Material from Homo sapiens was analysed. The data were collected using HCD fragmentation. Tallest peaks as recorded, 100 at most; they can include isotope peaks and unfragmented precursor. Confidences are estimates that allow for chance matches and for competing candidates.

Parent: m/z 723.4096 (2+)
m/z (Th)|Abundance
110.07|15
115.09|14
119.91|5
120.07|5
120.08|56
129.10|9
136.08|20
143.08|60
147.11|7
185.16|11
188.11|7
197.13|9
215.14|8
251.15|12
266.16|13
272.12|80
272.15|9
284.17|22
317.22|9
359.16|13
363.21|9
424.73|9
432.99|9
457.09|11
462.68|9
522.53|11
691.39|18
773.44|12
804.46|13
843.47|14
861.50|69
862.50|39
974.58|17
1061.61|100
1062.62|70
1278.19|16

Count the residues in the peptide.
Length: 13 residues.

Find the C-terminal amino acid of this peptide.
Residue: lysine (K).

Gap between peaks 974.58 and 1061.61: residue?
With a residue mass of 87.03, serine (S) matches the gap of 87.03.

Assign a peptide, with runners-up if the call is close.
{"AAEISIGLFFLHK": "firm"}

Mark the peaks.
1061.61,y9
272.12,b3
1062.62,y9 iso1
861.50,y7
143.08,b2
120.08,F immonium
862.50,y7 iso1
284.17,y2
691.39,y5
974.58,y8
110.07,H immonium
115.09,a2
266.16,y2-H2O
251.15,internal LH
129.10,y1-H2O
147.11,y1